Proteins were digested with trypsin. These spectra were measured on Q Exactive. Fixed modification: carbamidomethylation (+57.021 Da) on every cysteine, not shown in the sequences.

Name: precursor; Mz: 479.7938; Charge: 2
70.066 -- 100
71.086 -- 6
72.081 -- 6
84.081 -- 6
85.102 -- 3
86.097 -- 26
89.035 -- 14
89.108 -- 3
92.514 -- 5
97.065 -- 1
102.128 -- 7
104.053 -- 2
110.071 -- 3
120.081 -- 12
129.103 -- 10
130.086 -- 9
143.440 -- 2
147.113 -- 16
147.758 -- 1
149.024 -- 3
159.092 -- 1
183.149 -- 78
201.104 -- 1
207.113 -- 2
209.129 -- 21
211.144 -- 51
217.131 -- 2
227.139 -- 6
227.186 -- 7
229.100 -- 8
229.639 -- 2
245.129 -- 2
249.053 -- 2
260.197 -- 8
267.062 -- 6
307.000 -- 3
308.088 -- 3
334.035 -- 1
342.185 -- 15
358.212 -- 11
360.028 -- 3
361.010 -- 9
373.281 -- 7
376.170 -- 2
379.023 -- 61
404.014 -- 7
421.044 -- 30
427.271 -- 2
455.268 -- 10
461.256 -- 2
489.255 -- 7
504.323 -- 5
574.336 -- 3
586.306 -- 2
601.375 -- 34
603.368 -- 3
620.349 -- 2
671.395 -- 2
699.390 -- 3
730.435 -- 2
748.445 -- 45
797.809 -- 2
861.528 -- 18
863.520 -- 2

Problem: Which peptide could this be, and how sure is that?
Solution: {"PLFPMLLK": 0.99}

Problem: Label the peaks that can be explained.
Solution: 70.066 (immonium P), 84.081 (immonium K-NH3), 86.097 (immonium L/I), 104.053 (immonium M), 120.081 (immonium F), 129.103 (y1-H2O), 130.086 (y1-NH3), 147.113 (y1), 183.149 (a2), 201.104 (internal-PM-CO), 211.144 (b2), 229.100 (internal-PM), 245.129 (internal-FP), 260.197 (y2), 342.185 (internal-PML), 358.212 (b3), 373.281 (y3), 376.170 (internal-FPM), 427.271 (a4), 455.268 (b4), 489.255 (internal-LFPM), 504.323 (y4), 586.306 (b5), 601.375 (y5), 671.395 (a6), 699.390 (b6), 748.445 (y6), 861.528 (y7)

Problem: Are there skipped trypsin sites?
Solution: Count: 0.

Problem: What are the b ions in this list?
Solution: b2, b3, b4, b5 and b6.

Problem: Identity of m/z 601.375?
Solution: m/z 601.375 corresponds to y5, i.e. the last 5 residues (PMLLK), charge 1+.

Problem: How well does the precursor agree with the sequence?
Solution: Theoretical m/z 479.7933; mass error +0.9 ppm.